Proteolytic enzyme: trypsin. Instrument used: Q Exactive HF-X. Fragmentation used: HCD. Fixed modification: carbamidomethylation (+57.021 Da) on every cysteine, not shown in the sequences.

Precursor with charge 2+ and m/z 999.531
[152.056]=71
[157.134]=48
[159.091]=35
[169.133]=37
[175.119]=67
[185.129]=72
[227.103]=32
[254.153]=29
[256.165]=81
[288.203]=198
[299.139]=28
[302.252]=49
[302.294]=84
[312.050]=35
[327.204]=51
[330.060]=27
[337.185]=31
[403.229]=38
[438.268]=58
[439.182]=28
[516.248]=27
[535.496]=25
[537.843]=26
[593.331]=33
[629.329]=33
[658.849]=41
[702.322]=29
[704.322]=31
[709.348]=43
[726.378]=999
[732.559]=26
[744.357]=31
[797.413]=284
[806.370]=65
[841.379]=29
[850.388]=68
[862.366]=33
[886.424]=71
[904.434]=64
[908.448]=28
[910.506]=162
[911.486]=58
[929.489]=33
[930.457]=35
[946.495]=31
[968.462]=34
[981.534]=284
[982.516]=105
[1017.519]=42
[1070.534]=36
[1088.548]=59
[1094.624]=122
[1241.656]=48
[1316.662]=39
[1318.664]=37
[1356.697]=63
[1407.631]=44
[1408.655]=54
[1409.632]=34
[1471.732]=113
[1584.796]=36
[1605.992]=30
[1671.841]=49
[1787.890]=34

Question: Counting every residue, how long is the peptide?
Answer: Residue count: 19.

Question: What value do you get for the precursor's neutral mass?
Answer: (m/z − 1.00728) × 2 = 1997.047 Da.

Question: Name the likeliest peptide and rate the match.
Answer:
#1 ALAASLDDFLALAPPEDLR (very high)

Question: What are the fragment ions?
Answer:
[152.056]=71 none
[157.134]=48 a2
[159.091]=35 none
[169.133]=37 none
[175.119]=67 y1
[185.129]=72 b2
[227.103]=32 int. PE
[254.153]=29 none
[256.165]=81 b3
[288.203]=198 y2
[299.139]=28 none
[302.252]=49 none
[302.294]=84 none
[312.050]=35 none
[327.204]=51 b4
[330.060]=27 none
[337.185]=31 none
[403.229]=38 y3
[438.268]=58 none
[439.182]=28 int. PPED
[516.248]=27 none
[535.496]=25 none
[537.843]=26 none
[593.331]=33 none
[629.329]=33 y5
[658.849]=41 none
[702.322]=29 none
[704.322]=31 none
[709.348]=43 y6-NH3
[726.378]=999 y6
[732.559]=26 none
[744.357]=31 none
[797.413]=284 y7
[806.370]=65 none
[841.379]=29 none
[850.388]=68 none
[862.366]=33 none
[886.424]=71 b9-H2O
[904.434]=64 b9
[908.448]=28 none
[910.506]=162 y8
[911.486]=58 none
[929.489]=33 none
[930.457]=35 none
[946.495]=31 none
[968.462]=34 none
[981.534]=284 y9
[982.516]=105 none
[1017.519]=42 b10
[1070.534]=36 b11-H2O
[1088.548]=59 b11
[1094.624]=122 y10
[1241.656]=48 none
[1316.662]=39 none
[1318.664]=37 none
[1356.697]=63 y12
[1407.631]=44 none
[1408.655]=54 none
[1409.632]=34 none
[1471.732]=113 y13
[1584.796]=36 y14
[1605.992]=30 none
[1671.841]=49 y15
[1787.890]=34 none

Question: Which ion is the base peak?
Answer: The peak at m/z 726.378 is assigned to y6, which represents the last 6 residues (PPEDLR), charge 1+.

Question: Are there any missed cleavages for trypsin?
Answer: Zero missed sites.

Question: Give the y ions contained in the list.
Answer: y1, y2, y3, y5, y6, y7, y8, y9, y10, y12, y13, y14 and y15.

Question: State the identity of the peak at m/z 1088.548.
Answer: The m/z 1088.548 peak is b11, meaning the first 11 residues (ALAASLDDFLA), charge 1+.